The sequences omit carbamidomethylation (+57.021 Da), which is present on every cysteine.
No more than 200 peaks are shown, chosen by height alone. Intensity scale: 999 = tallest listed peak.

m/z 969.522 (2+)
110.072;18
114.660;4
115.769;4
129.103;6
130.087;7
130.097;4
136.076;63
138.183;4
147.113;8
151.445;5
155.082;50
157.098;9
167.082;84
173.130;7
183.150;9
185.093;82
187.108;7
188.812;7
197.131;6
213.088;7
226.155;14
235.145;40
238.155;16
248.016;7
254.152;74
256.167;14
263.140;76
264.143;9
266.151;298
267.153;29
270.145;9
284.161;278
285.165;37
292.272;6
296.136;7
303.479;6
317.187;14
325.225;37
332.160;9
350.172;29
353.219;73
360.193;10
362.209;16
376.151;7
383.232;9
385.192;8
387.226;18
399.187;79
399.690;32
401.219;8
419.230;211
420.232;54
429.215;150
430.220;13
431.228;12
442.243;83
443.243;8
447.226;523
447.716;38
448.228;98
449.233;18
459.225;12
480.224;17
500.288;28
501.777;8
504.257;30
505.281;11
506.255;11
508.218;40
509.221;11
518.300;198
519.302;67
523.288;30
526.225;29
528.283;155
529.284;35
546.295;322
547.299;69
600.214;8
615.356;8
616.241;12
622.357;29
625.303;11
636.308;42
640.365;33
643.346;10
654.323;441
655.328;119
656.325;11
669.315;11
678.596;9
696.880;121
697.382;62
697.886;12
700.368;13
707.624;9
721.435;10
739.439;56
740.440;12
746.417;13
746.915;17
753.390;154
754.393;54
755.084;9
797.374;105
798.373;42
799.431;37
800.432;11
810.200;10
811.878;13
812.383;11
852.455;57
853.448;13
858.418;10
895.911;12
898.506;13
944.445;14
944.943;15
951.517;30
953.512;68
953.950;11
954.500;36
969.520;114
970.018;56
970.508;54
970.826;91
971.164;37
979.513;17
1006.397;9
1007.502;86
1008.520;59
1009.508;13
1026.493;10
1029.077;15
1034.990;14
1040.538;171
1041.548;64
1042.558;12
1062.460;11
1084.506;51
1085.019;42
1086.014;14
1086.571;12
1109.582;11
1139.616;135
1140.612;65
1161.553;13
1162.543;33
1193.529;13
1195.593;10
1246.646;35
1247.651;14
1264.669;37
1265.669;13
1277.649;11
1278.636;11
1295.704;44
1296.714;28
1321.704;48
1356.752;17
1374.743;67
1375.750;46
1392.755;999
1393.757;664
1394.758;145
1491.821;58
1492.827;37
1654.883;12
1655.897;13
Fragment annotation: 110.07 -> Imm-H | 129.10 -> y1-H2O | 130.09 -> y1-NH3 | 136.08 -> Imm-Y | 147.11 -> y1 | 155.08 -> int. PG | 157.10 -> a2 | 167.08 -> b2-H2O | 185.09 -> b2 | 187.11 -> int. SV | 197.13 -> int. VP | 213.09 -> int. PD | 235.15 -> int. VY-CO | 254.15 -> int. VPG | 256.17 -> a3 | 263.14 -> int. VY | 264.14 -> int. VY+i | 266.15 -> b3-H2O | 267.15 -> b3-H2O+i | 284.16 -> b3 | 285.17 -> b3+i | 296.14 -> int. SAH | 332.16 -> int. SVY-H2O | 350.17 -> int. SVY | 353.22 -> int. VPGV | 360.19 -> int. YVP | 362.21 -> int. VYV | 387.23 -> int. VVST | 399.19 -> int. VPDS | 419.23 -> a4 | 420.23 -> a4+i | 429.22 -> b4-H2O | 430.22 -> b4-H2O+i | 442.24 -> y4 | 443.24 -> y4+i | 447.23 -> b4 | 448.23 -> b4+i | 449.23 -> b4+2i | 508.22 -> int. PDSAH | 509.22 -> int. PDSAH+i | 518.30 -> a5 | 519.30 -> a5+i | 528.28 -> b5-H2O | 529.28 -> b5-H2O+i | 546.30 -> b5 | 547.30 -> b5+i | 615.36 -> a6 | 636.31 -> y6-H2O | 643.35 -> b6 | 654.32 -> y6 | 655.33 -> y6+i | 696.88 -> y14^2 | 697.38 -> y14^2+i | 697.89 -> y14^2+2i | 700.37 -> b7 | 746.42 -> y15^2 | 746.92 -> y15^2+i | 753.39 -> y7 | 754.39 -> y7+i | 799.43 -> b8 | 800.43 -> b8+i | 852.46 -> y8 | 898.51 -> b9 | 953.51 -> y9 | 969.52 -> precursor^2 | 970.02 -> precursor^2+i | 1040.54 -> y10 | 1041.55 -> y10+i | 1042.56 -> y10+2i | 1139.62 -> y11 | 1140.61 -> y11+i | 1295.70 -> y13 | 1296.71 -> y13+i | 1374.74 -> y14-H2O | 1375.75 -> y14-H2O+i | 1392.76 -> y14 | 1393.76 -> y14+i | 1394.76 -> y14+2i | 1491.82 -> y15 | 1492.83 -> y15+i | 1654.88 -> b17 | 1655.90 -> b17+i
Top candidate: PSVYVPGVVSTVVPDSAHK - 99%
Formula: C88H140N22O27; Intensity explained: 81%; Bond coverage: 15 of 18; Species: Homo sapiens; Measured neutral mass: 1937.029 Da; Order taken from the database: P1-S2, P14-D15, S16-A17

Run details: The sample analysed here came from Homo sapiens. The technique used to fragment the peptides was HCD.